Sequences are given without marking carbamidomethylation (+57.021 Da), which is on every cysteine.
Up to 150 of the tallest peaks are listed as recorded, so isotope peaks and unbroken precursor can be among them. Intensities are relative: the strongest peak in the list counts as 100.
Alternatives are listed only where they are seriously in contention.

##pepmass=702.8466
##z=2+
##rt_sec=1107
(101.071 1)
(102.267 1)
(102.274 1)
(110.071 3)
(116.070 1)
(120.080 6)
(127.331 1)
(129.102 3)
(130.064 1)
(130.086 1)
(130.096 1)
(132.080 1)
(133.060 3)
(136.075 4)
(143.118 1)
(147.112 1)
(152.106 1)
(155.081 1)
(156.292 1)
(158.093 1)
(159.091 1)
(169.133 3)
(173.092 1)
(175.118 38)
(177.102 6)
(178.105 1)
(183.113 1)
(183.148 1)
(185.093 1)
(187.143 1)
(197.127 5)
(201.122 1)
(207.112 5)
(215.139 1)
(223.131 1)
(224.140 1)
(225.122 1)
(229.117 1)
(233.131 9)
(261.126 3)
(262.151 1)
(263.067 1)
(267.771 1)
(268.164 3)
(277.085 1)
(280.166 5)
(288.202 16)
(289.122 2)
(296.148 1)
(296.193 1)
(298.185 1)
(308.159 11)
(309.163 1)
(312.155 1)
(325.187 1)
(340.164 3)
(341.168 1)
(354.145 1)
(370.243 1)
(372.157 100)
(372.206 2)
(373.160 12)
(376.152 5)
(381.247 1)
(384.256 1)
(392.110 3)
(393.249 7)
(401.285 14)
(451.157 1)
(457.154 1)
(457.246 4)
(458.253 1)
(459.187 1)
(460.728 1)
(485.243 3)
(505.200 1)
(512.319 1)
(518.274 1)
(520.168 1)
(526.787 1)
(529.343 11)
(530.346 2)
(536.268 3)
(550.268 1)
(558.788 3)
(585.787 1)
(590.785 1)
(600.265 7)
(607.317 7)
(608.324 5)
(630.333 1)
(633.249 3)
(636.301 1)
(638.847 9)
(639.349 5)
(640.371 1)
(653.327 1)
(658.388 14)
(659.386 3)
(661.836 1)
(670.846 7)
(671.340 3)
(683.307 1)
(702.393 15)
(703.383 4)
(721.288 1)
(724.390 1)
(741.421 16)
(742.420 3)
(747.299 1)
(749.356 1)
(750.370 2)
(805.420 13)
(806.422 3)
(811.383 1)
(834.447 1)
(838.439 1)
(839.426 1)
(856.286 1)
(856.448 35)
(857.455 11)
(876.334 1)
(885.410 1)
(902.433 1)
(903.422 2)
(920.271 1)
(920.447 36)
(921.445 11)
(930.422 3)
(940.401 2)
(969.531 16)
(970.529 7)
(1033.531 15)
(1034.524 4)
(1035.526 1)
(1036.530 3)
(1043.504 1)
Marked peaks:
175.118 y1 +R
288.202 y2 +I
401.285 y3 +L
529.343 y4 +Q
658.388 y5 +E
805.420 y6 +M[+15.9949]
920.447 y7 +D
460.728 y7^2+
1033.531 y8 +I
590.785 y9^2+ +M[+15.9949]
225.122 b2 +[-17.0265]-QL
372.157 b3 +M[+15.9949]
485.243 b4 +I
600.265 b5 +D
747.299 b6 +M[+15.9949]
158.093 y1-NH3
384.256 y3-NH3
512.319 y4-NH3
640.371 y5-H2O
741.421 y6-CH4SO
856.448 y7-CH4SO
902.433 y7-H2O
903.422 y7-NH3
969.531 y8-CH4SO
558.788 y9-CH4SO^2+
207.112 b2-H2O
308.159 b3-CH4SO
354.145 b3-H2O
536.268 b5-CH4SO
683.307 b6-CH4SO
940.401 b8-CH4SO
197.127 a2
457.246 a4
670.846 prec-CH4SO^2+
201.122 internal ID-CO
229.117 internal ID
233.131 internal LM[+15.9949]-CO
261.126 internal LM[+15.9949]
263.067 internal DM[+15.9949]
277.085 internal M[+15.9949]E
376.152 internal M[+15.9949]ID
392.110 internal DM[+15.9949]E
520.168 internal DM[+15.9949]EQ
101.071 immonium Q
309.163 b3-CH4SO 13C
373.160 b3 13C
458.253 a4 13C
530.346 y4 13C
659.386 y5 13C
742.420 y6-CH4SO 13C
806.422 y6 13C
857.455 y7-CH4SO 13C
921.445 y7 13C
970.529 y8-CH4SO 13C
Likeliest peptide: [-17.0265]-QLM[+15.9949]IDM[+15.9949]EQLIR 0.99
Modifications: cyclisation to pyroglutamate on the N-terminus, oxidation on M3 and oxidation on M6; Chemical formula: C59H101N15O20S2; Monoisotopic mass: 1403.6789 Da; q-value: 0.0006; From protein: Talin-A (talA, P0CE95); Species: Dictyostelium discoideum; Neutral mass: 1403.679 Da

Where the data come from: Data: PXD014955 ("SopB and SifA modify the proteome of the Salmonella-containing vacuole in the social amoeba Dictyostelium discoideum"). Species listed for the study: Dictyostelium discoideum and Salmonella enterica subsp. enterica serovar Typhimurium str. 14028S. Conditions of this sample: fraction: gel slice 2. Enzymatic digestion was performed using trypsin. For these measurements the instrument was Q Exactive and fragmentation was done by HCD.